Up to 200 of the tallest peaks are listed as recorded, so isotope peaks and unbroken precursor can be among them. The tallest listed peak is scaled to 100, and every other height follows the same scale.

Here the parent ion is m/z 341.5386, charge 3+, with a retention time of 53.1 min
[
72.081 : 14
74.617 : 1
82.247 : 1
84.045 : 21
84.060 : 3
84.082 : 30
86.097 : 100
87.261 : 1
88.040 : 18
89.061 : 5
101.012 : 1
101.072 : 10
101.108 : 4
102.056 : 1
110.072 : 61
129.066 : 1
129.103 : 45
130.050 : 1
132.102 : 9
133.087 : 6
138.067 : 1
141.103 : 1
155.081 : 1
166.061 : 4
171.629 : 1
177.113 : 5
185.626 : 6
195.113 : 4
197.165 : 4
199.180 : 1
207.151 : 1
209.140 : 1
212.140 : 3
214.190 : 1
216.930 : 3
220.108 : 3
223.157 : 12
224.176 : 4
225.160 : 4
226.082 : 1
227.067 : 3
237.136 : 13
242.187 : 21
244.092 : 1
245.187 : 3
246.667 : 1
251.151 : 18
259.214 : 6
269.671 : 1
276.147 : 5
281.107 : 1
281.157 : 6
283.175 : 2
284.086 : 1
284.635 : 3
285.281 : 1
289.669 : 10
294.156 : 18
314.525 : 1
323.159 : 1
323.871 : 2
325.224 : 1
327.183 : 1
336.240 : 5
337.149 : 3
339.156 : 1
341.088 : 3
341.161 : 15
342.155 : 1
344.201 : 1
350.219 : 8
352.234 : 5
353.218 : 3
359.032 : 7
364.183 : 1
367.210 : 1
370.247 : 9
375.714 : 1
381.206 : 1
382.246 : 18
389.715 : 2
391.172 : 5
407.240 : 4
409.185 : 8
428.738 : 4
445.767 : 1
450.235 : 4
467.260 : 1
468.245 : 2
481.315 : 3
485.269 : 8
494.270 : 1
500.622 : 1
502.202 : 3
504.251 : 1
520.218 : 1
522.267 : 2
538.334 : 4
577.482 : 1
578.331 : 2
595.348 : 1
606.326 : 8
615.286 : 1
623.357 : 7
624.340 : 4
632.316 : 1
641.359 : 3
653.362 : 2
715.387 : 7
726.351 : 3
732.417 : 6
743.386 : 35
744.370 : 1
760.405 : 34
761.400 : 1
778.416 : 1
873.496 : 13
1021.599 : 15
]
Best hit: KLQDGVHII
Probability: 0.99
Alternatives: none
Modifications: none | Mass error: +1.9 ppm | Share of listed intensity explained: 65% | Bonds covered: 7 of 8 | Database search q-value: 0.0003 | Source protein: Probable U3 small nucleolar RNA-associated protein 11 (UTP11, Q9Y3A2) | Protein positions: 74-82 | Observed mass: 1021.594 Da
Ions assigned: imm(V) at 72.081, imm(Q-NH3) at 84.045, imm(K-NH3) at 84.082, imm(L/I) at 86.097, imm(D) at 88.040, imm(Q) at 101.072, a1 at 101.108, imm(H) at 110.072, y1 at 132.102, b3-NH3^2+ at 177.113, b3^2+ at 185.626, internal VH-CO at 209.140, a2 at 214.190, internal HI-CO at 223.157, b2-H2O at 224.176, b2-NH3 at 225.160, internal VH at 237.136, b2 at 242.187, internal QD at 244.092, y2 at 245.187, internal HI at 251.151, y5^2+ at 269.671, internal GVH at 294.156, y6^2+ at 327.183, internal VHI at 350.219, b3-H2O at 352.234, b3-NH3 at 353.218, b3 at 370.247, b7-NH3^2+ at 381.206, y3 at 382.246, b7^2+ at 389.715, internal GVHI at 407.240, internal DGVH at 409.185, b4-H2O at 467.260, b4-NH3 at 468.245, y4 at 481.315, b4 at 485.269, y5 at 538.334, b6-H2O at 623.357, b6-NH3 at 624.340, b6 at 641.359, y6 at 653.362, b7-H2O at 760.405, b7 at 778.416, b8-H2O at 873.496

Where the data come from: The sample comes from Homo sapiens. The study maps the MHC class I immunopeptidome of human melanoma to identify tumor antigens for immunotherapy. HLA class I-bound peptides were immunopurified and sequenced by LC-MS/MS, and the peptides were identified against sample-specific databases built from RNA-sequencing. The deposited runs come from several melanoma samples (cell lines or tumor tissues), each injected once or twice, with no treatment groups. Experimental condition: extract: MHC class I immunoprecipitated peptides. The peptides were analyzed without enzymatic digestion. Acquisition was done on orbitrap.